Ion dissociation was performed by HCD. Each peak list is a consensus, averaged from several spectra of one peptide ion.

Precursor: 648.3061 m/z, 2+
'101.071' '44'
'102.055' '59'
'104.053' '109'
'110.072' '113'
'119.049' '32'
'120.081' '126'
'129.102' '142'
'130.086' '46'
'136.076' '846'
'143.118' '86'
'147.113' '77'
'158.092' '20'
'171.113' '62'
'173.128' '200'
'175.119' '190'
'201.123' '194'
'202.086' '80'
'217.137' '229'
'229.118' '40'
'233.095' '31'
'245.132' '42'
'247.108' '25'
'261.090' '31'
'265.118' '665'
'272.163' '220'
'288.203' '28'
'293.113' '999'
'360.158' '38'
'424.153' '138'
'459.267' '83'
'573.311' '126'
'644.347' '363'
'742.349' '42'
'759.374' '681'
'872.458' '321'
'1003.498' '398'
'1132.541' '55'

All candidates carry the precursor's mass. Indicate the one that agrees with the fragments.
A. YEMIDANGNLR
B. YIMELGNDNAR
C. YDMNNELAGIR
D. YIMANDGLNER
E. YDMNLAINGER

Best fit: A
How many b and y ions does each candidate match? 11 for A, 3 for B, 3 for C, 2 for D and 2 for E.

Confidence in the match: 99%
Fragment ions:
175.119,y1
288.203,y2
459.267,y4
573.311,y5
644.347,y6
759.374,y7
872.458,y8
1003.498,y9
1132.541,y10
293.113,b2
424.153,b3
158.092,y1-NH3
742.349,y7-NH3
265.118,a2
201.123,internal-ID-CO
217.137,internal-MI-CO
229.118,internal-ID
233.095,internal-EM-CO
245.132,internal-MI
261.090,internal-EM
360.158,internal-MID
102.055,imm E
104.053,imm M
136.076,imm Y